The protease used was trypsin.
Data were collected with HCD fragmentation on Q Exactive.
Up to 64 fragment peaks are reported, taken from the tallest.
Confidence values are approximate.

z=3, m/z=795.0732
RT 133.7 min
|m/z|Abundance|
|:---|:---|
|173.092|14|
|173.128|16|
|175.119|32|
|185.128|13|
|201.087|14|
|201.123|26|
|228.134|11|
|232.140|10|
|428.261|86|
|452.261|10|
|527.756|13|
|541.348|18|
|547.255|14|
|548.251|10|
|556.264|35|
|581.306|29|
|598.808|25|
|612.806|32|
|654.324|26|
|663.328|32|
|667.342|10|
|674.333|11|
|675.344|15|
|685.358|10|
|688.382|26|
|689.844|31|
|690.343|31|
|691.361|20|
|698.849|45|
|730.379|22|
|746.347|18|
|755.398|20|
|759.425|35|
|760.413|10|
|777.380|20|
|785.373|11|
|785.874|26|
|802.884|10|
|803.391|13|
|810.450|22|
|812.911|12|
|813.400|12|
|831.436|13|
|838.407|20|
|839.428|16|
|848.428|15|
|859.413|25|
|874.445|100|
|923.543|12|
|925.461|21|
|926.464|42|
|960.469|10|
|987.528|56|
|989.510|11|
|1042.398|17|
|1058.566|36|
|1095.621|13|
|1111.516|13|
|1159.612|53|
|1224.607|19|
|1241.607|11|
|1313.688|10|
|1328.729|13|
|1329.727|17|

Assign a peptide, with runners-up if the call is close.
KSVHEPM(+15.99)QTGITAIDAM(+15.99)IPVGR [high]

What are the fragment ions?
[(175.119, "y1"), (232.140, "y2"), (428.261, "y4"), (541.348, "y5"), (688.382, "y6"), (759.425, "y7"), (874.445, "y8"), (987.528, "y9"), (1058.566, "y10"), (1159.612, "y11"), (1329.727, "y13"), (452.261, "b4"), (581.306, "b5"), (527.756, "b9 2+"), (1111.516, "b10"), (556.264, "b10 2+"), (1224.607, "b11"), (612.806, "b11 2+"), (663.328, "b12 2+"), (698.849, "b13 2+"), (755.398, "b14 2+"), (812.911, "b15 2+"), (848.428, "b16 2+"), (810.450, "y8-CH4SO"), (1095.621, "y11-CH4SO"), (547.255, "b10-H2O 2+"), (654.324, "b12-H2O 2+"), (689.844, "b13-H2O 2+"), (690.343, "b13-NH3 2+"), (839.428, "b16-H2O 2+"), (173.092, "TA internal"), (185.128, "AI internal")]

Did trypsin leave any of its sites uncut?
Number missed: 1, directly after K1.

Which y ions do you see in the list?
y1, y2, y4, y5, y6, y7, y8, y9, y10, y11 and y13.

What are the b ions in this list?
b4, b5, b9, b10, b11, b12, b13, b14, b15 and b16.

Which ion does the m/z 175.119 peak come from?
The identity of the m/z 175.119 peak is y1: the last residue (R), charge 1+.